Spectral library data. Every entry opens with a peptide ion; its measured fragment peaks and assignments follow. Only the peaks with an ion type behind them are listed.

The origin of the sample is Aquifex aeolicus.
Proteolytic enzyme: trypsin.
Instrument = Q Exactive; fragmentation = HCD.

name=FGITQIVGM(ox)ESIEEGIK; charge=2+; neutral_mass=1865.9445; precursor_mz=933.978
m/z | Height (%) | Ion
1108.518 | 100 | y10
1207.587 | 93 | y11
1143.581 | 63 | y11-64
1044.520 | 62 | y10-64
230.113 | 49 | int(TQ)
1320.666 | 39 | y12
343.197 | 27 | int(ITQ)
575.301 | 26 | y5
318.181 | 25 | b3
317.218 | 23 | y3
401.217 | 22 | b4-18
775.420 | 21 | y7
547.288 | 21 | b5
660.376 | 20 | b6
419.229 | 20 | b4
1256.663 | 18 | y12-64
446.259 | 18 | y4
632.375 | 15 | a6
215.139 | 14 | int(IT)
904.465 | 13 | y8
529.278 | 12 | b5-18
530.266 | 12 | b5-17
519.292 | 11 | a5
201.122 | 10 | int(SI)
643.351 | 10 | b6-17
1448.725 | 10 | y13
272.161 | 9 | int(GIT)
197.128 | 9 | int(IT-18)
260.196 | 9 | y2
557.295 | 9 | y5-18
442.265 | 8 | int(TQIV)
688.384 | 8 | y6
290.188 | 7 | a3
205.097 | 7 | b2
642.359 | 7 | b6-18
325.186 | 7 | int(ITQ-18)
254.150 | 7 | int(GIT-18)
Confidence: high, 99%

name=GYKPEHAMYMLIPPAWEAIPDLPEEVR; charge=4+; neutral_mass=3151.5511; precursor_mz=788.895
m/z | Height (%) | Ion
954.487 | 100 | y8
1434.690 | 37 | b12
742.408 | 28 | y6
159.091 | 28 | W immonium
266.149 | 24 | int(PPA)
717.848 | 24 | b12(2+)
581.272 | 19 | int(PPAWE)
629.323 | 18 | y5
652.308 | 17 | int(PPAWEA)
477.748 | 17 | y8(2+)
661.306 | 16 | b11(2+)
850.419 | 12 | b15(2+)
213.087 | 10 | int(PD)
1043.501 | 7 | b18(2+)
604.764 | 7 | b10(2+)
857.431 | 7 | y7
1321.604 | 6 | b11
766.381 | 6 | b13(2+)
185.128 | 6 | int(AI)
1138.612 | 5 | y10
859.940 | 5 | y15(2+)
316.129 | 5 | int(WE)
326.171 | 5 | int(IPD)
1067.571 | 5 | y9
274.187 | 4 | y2
387.166 | 4 | int(AWE)
175.119 | 4 | y1
Confidence: high, 99%

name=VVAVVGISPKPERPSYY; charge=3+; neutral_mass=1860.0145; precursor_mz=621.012
m/z | Height (%) | Ion
171.149 | 100 | a2
831.945 | 100 | y15(2+)
199.144 | 54 | b2
746.893 | 51 | y13(2+)
1136.573 | 46 | y9
270.181 | 34 | b3
1223.605 | 34 | y10
697.356 | 31 | y12(2+)
911.426 | 29 | y7
612.303 | 22 | y10(2+)
796.424 | 22 | y14(2+)
171.113 | 18 | int(VA)
881.478 | 18 | y16(2+)
327.202 | 13 | int(AVVG)
226.155 | 13 | int(PK)
1393.720 | 13 | y12
568.789 | 11 | y9(2+)
1492.763 | 7 | y13
183.112 | 7 | int(IS-18)
201.123 | 6 | int(IS)
258.145 | 6 | int(GIS)
Confidence: high, 99%

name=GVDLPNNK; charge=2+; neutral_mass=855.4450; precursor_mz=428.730
m/z | Height (%) | Ion
472.251 | 100 | y4
700.362 | 46 | y6
272.124 | 37 | b3
157.097 | 31 | b2
455.225 | 17 | y4-17
585.337 | 17 | y5
261.155 | 16 | y2
201.124 | 12 | int(DL-28)
212.103 | 12 | int(PN)
326.147 | 11 | int(PNN)
375.198 | 9 | y3
215.103 | 6 | int(VD)
454.241 | 6 | y4-18
358.173 | 4 | y3-17
683.342 | 4 | y6-17
244.129 | 3 | a3
187.107 | 3 | int(VD-28)
254.114 | 3 | b3-18
682.351 | 3 | y6-18
229.118 | 2 | int(DL)
Confidence: high, 99%

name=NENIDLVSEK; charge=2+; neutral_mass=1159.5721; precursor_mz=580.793
m/z | Height (%) | Ion
917.494 | 100 | y8
690.366 | 90 | y6
363.187 | 85 | y3
244.092 | 72 | b2
216.098 | 65 | a2
226.082 | 50 | b2-18
803.446 | 43 | y7
575.344 | 37 | y5
462.258 | 36 | y4
358.137 | 29 | b3
456.247 | 20 | int(NIDL)
341.108 | 17 | b3-17
Confidence: high, 99%

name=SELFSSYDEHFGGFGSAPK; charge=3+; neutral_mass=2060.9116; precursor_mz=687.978
m/z | Height (%) | Ion
217.082 | 100 | b2
244.165 | 56 | y2
189.087 | 48 | a2
793.348 | 46 | y15(2+)
866.883 | 32 | y16(2+)
330.165 | 25 | b3
720.368 | 21 | y8
216.098 | 21 | int(GSA)
198.088 | 17 | int(GSA-18)
749.836 | 15 | y14(2+)
923.926 | 12 | y17(2+) M+1
226.155 | 10 | y2-18
923.426 | 10 | y17(2+)
315.205 | 8 | y3
1248.582 | 8 | y12
624.792 | 7 | y12(2+)
858.376 | 7 | y16-17(2+)
1342.547 | 7 | b11
Confidence: high, 99%